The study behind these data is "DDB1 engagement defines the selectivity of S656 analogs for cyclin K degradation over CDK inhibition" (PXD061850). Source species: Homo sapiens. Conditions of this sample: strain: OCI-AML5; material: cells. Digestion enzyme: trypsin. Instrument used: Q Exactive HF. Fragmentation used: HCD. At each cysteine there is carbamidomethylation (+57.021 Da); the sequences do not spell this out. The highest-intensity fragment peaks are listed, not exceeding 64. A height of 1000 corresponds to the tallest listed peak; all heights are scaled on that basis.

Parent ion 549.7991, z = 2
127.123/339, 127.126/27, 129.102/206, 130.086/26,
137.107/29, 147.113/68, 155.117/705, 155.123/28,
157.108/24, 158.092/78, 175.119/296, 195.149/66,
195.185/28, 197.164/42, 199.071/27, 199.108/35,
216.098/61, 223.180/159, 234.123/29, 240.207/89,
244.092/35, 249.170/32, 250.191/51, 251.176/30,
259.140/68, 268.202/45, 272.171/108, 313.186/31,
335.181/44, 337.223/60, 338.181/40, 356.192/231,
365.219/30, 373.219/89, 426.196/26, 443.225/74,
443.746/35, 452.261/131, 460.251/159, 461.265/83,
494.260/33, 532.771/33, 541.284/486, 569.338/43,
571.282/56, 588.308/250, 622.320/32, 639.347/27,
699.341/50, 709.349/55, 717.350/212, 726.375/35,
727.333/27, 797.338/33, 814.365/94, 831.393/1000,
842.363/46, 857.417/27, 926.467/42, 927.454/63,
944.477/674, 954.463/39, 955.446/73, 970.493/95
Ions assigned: 175.119 -> y1 +R | 373.219 -> y3 +PT | 460.251 -> y4 +S | 588.308 -> y5 +Q | 717.350 -> y6 +E | 831.393 -> y7 +N | 944.477 -> y8 +L | 155.117 -> b1 +(+26.02)-K | 268.202 -> b2 +L | 639.347 -> b5 +NEQ | 726.375 -> b6 +S | 157.108 -> y1-H2O | 158.092 -> y1-NH3 | 259.140 -> y2-NH3 | 356.192 -> y3-NH3 | 443.225 -> y4-NH3 | 571.282 -> y5-NH3 | 699.341 -> y6-H2O | 814.365 -> y7-NH3 | 926.467 -> y8-H2O | 927.454 -> y8-NH3 | 250.191 -> b2-H2O | 251.176 -> b2-NH3 | 365.219 -> b3-NH3 | 494.260 -> b4-NH3 | 622.320 -> b5-NH3 | 709.349 -> b6-NH3 | 127.123 -> a1 | 240.207 -> a2 | 541.284 -> parent-NH3++ | 199.108 -> internal-PT | 216.098 -> internal-QS | 244.092 -> internal-NE
Peptide matches:
1. (+26.02)-KLNEQSPTR: 0.90
Modifications: an acetaldehyde adduct on the N-terminus | Mass error: +0.7 ppm | Explained intensity: 76% | Backbone bonds with an ion: 7 of 8 | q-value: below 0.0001 | From protein: Vesicle-trafficking protein SEC22b (SEC22B, O75396) | Measured neutral mass: 1097.584 Da | Residues whose order the peaks leave open: P7-T8